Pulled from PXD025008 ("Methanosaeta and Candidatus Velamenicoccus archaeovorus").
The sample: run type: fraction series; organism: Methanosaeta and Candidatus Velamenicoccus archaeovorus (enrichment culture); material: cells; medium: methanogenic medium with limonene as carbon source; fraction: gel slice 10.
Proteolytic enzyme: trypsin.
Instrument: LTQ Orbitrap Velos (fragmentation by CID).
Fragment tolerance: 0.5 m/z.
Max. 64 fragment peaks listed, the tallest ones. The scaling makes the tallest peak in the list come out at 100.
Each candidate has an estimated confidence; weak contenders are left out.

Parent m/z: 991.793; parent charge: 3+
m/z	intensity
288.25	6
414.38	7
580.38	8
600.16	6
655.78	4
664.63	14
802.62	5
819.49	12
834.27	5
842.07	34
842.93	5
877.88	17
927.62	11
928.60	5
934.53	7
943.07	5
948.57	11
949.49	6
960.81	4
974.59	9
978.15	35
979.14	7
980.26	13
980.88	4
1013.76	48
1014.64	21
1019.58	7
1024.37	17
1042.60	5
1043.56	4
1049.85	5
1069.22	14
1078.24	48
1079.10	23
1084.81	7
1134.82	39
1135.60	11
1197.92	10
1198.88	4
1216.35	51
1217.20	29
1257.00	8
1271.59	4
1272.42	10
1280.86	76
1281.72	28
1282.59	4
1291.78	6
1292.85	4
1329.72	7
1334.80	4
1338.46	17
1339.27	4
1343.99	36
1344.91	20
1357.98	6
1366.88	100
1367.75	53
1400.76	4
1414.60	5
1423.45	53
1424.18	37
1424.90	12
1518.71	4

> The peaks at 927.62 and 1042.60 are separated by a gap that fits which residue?
The gap comes to 114.98. The residue that fits is aspartate (D), residue mass 115.03.

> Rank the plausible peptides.
KLGDEYLEASNAPEEERDFAEYELR, almost certain, 99%

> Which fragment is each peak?
y2 = 288.25; y4 = 580.38; y7 = 927.62; y8 = 1042.60; y10²⁺ = 664.63; y13²⁺ = 842.07; y14²⁺ = 877.88; y15²⁺ = 934.53; y16²⁺ = 978.15; y17²⁺ = 1013.76; y18²⁺ = 1078.24; y19²⁺ = 1134.82; y20²⁺ = 1216.35; y21²⁺ = 1280.86; y22²⁺ = 1338.46; y23²⁺ = 1366.88; y24²⁺ = 1423.45; b4 = 414.38; b7 = 819.49; b8 = 948.57; b9 = 1019.58; b12 = 1291.78; b21²⁺ = 1197.92; b23²⁺ = 1343.99; y18-H2O²⁺ = 1069.22; y21-H2O²⁺ = 1271.59; b23-H2O²⁺ = 1334.80; b18²⁺ or y8-H2O = 1024.37; y7 iso1 = 928.60; b8 iso1 = 949.49; b12 iso1 = 1292.85